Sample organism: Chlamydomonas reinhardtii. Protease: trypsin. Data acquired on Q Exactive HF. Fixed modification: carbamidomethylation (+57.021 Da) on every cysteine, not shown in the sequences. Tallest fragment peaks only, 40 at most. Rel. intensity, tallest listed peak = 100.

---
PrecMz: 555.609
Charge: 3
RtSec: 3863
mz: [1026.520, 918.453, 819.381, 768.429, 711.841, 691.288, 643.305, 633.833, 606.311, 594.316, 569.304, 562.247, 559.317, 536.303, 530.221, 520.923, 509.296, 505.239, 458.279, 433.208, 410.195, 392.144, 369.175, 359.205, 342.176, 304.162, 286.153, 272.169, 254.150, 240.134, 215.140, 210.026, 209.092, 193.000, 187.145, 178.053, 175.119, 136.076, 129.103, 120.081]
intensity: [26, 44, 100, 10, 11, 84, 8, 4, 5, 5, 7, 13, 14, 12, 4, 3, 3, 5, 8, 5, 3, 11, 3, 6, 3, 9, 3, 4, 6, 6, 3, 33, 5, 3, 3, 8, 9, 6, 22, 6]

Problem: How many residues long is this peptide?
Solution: A total of 13 residues.

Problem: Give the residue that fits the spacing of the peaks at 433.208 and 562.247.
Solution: Measured gap 129.039 versus residue mass 129.043: a match to glutamate (E).

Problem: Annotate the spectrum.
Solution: 120.081 -> imm F, 175.119 -> y1, 286.153 -> y2-H2O, 304.162 -> y2, 392.144 -> int(FDE), 410.195 -> y6++, 433.208 -> y3, 505.239 -> b4, 562.247 -> y4, 691.288 -> y5, 711.841 -> y11++, 819.381 -> y6, 918.453 -> y7

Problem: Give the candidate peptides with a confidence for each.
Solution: NKFDELVKEEEER (0.99)

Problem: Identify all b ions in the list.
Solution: b4.

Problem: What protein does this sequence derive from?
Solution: SAM domain-containing protein (CHLRE_10g419950v5, A0A2K3D937), residues 230 to 242.

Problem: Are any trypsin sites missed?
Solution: 2, after K2 and K8.